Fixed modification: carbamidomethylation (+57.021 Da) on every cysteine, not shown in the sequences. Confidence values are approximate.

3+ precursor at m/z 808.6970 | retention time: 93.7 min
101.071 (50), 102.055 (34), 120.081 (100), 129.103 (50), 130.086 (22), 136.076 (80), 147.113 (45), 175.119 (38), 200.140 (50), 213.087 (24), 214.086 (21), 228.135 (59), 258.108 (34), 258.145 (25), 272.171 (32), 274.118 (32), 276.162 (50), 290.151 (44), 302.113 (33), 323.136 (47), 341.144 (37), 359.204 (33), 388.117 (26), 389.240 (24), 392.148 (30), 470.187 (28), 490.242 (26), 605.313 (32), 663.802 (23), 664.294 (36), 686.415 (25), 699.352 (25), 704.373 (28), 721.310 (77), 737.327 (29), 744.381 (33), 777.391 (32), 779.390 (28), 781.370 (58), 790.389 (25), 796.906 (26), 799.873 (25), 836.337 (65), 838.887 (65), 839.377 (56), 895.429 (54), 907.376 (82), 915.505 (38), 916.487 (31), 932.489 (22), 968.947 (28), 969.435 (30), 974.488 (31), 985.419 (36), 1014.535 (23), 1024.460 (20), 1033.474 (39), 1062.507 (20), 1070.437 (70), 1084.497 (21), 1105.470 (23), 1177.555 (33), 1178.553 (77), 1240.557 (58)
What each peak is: 147.11 y1 +K; 389.24 y3 +IE; 605.31 y5 +SE; 704.37 y6 +V; 781.37 y13++; 838.89 y14++ +D; 895.43 y15++ +L; 968.95 y16++ +M[Oxidation]; 1033.47 y17++ +E; 129.10 y1-H2O; 130.09 y1-NH3; 258.15 y2-H2O; 1024.46 y17-H2O++; 213.09 b2-H2O; 341.14 b3-H2O; 470.19 b4-H2O; 102.06 a1; 101.07 immonium Q; 120.08 immonium F
Sequence: ETQEM[Oxidation]LDFCGEHNIVSEIEK
Conf.: probable
Alternative assignments: none
Modifications: oxidation on M5
Calculated monoisotopic mass: 2423.0621 Da
Intensity explained: 31%
Cleavages seen: 9 of 19
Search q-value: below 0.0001
Order taken from the database: E1-Q3, F8-I14, S16-E17, I18-E19
Probable second peptide in the scan: NINPSDTNEVVGLYADGSADDTR [z=3] - 175.12 y1; 228.14 b2; 664.29 y6; 721.31 y7; 836.34 y8; 907.38 y9; 985.42 b9; 1070.44 y10; 1084.50 b10

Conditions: The proteins had been digested by trypsin. Spectra from Orbitrap Exploris 480, fragmentation method HCD.